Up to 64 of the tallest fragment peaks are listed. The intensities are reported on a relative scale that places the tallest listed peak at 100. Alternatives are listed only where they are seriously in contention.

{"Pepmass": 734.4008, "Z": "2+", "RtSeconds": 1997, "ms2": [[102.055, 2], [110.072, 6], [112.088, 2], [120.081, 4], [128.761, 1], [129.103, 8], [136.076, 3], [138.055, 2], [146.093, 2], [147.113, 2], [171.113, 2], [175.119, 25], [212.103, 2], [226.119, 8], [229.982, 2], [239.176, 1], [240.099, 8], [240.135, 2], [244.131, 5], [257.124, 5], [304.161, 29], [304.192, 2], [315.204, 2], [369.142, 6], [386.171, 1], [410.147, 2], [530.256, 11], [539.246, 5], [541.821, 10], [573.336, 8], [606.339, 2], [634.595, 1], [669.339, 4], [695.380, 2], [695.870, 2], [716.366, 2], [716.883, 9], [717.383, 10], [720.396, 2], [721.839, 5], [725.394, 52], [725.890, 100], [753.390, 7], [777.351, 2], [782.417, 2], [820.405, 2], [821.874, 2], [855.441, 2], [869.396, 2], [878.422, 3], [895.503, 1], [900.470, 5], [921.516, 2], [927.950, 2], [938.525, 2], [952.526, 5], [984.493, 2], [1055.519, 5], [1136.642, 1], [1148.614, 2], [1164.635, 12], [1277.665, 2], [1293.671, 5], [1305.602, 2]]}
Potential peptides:
1. QQELGLLRPEER - 0.90
Modifications: none; Chemical formula: C62H106N20O21; Calculated monoisotopic mass: 1466.7841 Da; Intensity explained: 67%; Bond coverage: 5 of 11; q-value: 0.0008; Species: Toxoplasma gondii; Residues the ladder does not order: L4-R8, P9-E10
Annotated peaks: Imm-E 102.055; Imm-R-NH3 112.088; internal LG 171.113; y1 175.119; b2-NH3 240.099; b2 257.124; y2 304.161; b3-NH3 369.142; b3 386.171; y4 530.256; b5-NH3 539.246; y9++ 541.821; y10++ 606.339; parent-H2O++ 725.394; parent-NH3++ 725.890; y6-NH3 782.417; y7-NH3 895.503; b8-NH3 921.516; y8-NH3 952.526; a10 1136.642; b10 1164.635; b11 1293.671

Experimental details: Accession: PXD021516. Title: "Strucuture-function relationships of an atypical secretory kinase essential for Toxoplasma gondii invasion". Material from Toxoplasma gondii GT1 was analysed. Toxoplasma gondii tachyzoites with the rhoptry kinase RON13 knocked down were compared with parental parasites. RON4 was immunoprecipitated and analysed by mass spectrometry to study the RON complex. The study aims to show how RON13 affects phosphorylation and invasion. Proteolysis was carried out with trypsin. What were the spectra measured on? Q Exactive Plus.